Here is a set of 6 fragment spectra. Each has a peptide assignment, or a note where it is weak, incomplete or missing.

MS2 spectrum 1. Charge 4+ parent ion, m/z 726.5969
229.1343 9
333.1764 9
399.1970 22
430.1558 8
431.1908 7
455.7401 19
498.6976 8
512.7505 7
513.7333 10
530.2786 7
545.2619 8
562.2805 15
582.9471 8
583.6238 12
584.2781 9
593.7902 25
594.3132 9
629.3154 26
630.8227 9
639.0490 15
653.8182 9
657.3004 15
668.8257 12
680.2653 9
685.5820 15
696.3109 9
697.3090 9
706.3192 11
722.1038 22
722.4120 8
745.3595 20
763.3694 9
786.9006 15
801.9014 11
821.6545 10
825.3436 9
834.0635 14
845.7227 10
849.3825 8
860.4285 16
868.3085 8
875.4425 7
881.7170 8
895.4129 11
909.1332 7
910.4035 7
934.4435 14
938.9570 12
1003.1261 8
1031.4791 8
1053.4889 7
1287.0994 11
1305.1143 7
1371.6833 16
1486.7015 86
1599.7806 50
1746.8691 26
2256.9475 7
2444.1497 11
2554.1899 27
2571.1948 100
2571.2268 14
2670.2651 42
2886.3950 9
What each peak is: 333.1764 -> y3 | 399.1970 -> b7^2 | 430.1558 -> internal-EAND | 455.7401 -> b8^2 | 545.2619 -> y5-17 | 562.2805 -> y5 | 582.9471 -> b15^3 | 593.7902 -> b10^2 | 629.3154 -> b11^2 | 722.1038 -> precursor-18^4 | 1371.6833 -> b12 | 1486.7015 -> b13 | 1599.7806 -> b14 | 1746.8691 -> b15 | 2554.1899 -> b22-17 | 2571.1948 -> b22 | 2670.2651 -> b23
Proposed peptide: YGVKPHDIFEANDLFENTNHTQVQS
Certainty: 0.90
Molecular formula: C128H187N35O43
Intensity explained: 52%
Source protein: Calponin-1 (CNN1, P51911)
Protein positions: 98-122
Species: Homo sapiens
Termini: one end was not made by the enzyme

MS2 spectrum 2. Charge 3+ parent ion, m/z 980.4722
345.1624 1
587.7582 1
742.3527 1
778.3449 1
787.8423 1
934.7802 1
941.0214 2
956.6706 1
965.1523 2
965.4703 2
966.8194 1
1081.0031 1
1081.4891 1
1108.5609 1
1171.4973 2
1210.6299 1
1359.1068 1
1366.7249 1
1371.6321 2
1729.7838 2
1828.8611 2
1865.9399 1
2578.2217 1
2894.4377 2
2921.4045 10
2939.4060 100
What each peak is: 778.3449 -> b14-18^2 | 1081.0031 -> b20-17^2 | 1210.6299 -> y10 | 1366.7249 -> y12 | 1371.6321 -> b12 | 1729.7838 -> b16 | 1828.8611 -> b17 | 2939.4060 -> precursor
Proposed peptide: HPQPPPYGHC(cam)VTDSGVVYSVGMQWLK
Certainty: 0.60
Alternatives: something unlisted, probability 0.40

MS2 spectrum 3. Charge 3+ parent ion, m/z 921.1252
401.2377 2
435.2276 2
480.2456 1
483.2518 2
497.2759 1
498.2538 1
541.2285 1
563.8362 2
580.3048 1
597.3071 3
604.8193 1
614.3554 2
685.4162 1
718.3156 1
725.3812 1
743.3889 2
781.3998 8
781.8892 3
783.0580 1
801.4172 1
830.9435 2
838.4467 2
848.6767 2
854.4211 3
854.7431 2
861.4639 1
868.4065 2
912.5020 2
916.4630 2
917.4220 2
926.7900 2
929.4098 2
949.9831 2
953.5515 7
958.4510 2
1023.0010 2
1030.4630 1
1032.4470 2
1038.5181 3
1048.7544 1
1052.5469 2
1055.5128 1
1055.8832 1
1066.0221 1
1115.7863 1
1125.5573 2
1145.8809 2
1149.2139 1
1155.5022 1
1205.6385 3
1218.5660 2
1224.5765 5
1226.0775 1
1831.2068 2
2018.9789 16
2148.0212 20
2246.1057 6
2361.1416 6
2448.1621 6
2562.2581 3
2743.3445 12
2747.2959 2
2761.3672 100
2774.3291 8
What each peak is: 401.2377 -> b4 | 497.2759 -> b5-18 | 498.2538 -> b5-17 | 614.3554 -> b6 | 725.3812 -> b7-18 | 743.3889 -> b7 | 781.3998 -> y13^2 | 830.9435 -> y14^2 | 854.4211 -> y23^3 | 953.5515 -> y8 | 1030.4630 -> b10 | 1205.6385 -> y10 | 1224.5765 -> y22^2 | 2018.9789 -> y18 | 2148.0212 -> y19 | 2361.1416 -> y21 | 2448.1621 -> y22 | 2761.3672 -> precursor
Proposed peptide: SLLSNVEGDN(deam)AVPMQHN(deam)NRPTQPLK
Certainty: 0.80
Alternatives: something unlisted, probability 0.20

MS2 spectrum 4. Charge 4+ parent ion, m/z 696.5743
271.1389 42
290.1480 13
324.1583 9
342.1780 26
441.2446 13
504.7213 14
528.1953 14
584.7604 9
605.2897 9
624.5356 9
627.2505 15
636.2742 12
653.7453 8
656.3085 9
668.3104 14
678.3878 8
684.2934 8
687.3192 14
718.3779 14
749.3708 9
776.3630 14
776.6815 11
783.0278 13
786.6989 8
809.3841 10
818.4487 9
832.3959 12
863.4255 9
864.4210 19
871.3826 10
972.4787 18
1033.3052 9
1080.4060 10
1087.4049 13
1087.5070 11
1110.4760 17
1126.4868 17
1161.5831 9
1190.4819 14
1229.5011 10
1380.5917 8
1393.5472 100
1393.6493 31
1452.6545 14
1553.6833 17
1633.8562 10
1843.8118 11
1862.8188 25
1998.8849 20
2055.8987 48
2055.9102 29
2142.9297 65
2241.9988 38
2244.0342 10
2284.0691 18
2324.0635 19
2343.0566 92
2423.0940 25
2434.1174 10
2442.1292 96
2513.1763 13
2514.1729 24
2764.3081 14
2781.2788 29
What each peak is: 271.1389 -> b3 | 290.1480 -> y2 | 324.1583 -> y5-18^2 | 342.1780 -> b4 | 441.2446 -> b5 | 656.3085 -> b13^2 | 668.3104 -> y11^2 | 863.4255 -> y7 | 1843.8118 -> y15-18 | 1998.8849 -> y16 | 2055.8987 -> y17 | 2142.9297 -> y18 | 2241.9988 -> y19 | 2343.0566 -> y20 | 2442.1292 -> y21 | 2513.1763 -> y22 | 2514.1729 -> y22 13C
Proposed peptide: GNVAVTVSGHTC(cam)QHWSAQTPHTHN(deam)R
Certainty: 0.85
Alternatives: something unlisted, probability 0.15
Molecular formula: C116H175N41O38S
Intensity explained: 42%
Source protein: Plasminogen (PLG, P00747)
Protein positions: 285-309
Species: Homo sapiens

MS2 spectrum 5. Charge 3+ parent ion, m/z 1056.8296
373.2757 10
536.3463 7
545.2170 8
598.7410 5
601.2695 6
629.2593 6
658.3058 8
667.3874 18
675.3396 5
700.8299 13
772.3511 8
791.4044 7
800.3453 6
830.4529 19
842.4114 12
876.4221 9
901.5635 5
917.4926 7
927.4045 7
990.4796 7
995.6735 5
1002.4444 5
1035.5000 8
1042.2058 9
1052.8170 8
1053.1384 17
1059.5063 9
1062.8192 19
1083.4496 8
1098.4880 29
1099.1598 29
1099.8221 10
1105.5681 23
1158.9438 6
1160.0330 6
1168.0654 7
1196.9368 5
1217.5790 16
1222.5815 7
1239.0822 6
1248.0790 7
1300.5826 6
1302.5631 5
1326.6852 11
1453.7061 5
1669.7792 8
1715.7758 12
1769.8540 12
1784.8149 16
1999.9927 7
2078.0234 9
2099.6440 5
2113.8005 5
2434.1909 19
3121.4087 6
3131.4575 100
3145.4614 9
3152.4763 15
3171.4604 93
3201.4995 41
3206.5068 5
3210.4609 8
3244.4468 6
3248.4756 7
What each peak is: 373.2757 -> y3 | 536.3463 -> y4 | 545.2170 -> b5 | 658.3058 -> b6 | 667.3874 -> y5 | 772.3511 -> b7 | 830.4529 -> y6 | 876.4221 -> y15-18^2 | 1083.4496 -> b10-17 | 1105.5681 -> y8 | 1300.5826 -> b12 | 1453.7061 -> y12 | 1715.7758 -> b16 | 1769.8540 -> y15 | 1784.8149 -> b17-18
Proposed peptide: NSVDELNN(deam)NVEAVSQTSSSSFQYMYLLK
Certainty: 0.45
Alternatives: NSVDELNNN(deam)VEAVSQTSSSSFQYMYLLK, probability 0.35; something unlisted, probability 0.20
These differ only in where the modification sits.
Source protein: Fibrinogen beta chain (FGB, P02675)
Protein positions: 125-152
Species: Homo sapiens

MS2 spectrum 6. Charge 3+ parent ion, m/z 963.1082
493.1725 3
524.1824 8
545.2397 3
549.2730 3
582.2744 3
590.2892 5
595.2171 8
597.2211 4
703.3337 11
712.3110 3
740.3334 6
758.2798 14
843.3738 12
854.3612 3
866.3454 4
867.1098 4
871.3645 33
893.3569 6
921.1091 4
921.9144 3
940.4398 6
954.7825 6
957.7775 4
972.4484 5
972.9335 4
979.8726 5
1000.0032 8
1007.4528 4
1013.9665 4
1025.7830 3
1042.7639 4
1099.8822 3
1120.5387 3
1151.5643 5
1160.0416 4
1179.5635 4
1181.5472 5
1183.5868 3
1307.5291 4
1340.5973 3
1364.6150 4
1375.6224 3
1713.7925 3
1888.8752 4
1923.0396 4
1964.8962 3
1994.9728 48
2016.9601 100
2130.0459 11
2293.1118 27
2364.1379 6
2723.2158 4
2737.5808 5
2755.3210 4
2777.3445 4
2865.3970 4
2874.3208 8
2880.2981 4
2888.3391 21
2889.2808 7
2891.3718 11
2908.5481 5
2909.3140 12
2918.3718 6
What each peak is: none made
Proposed peptide: none found

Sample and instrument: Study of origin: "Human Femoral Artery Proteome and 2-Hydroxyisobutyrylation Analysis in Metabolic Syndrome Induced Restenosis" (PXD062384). The origin of the sample is Homo sapiens. enzyme=trypsin. Measured on timsTOF Pro. Fragment m/z values are singly charged equivalents where a charge could be assigned, and as recorded otherwise.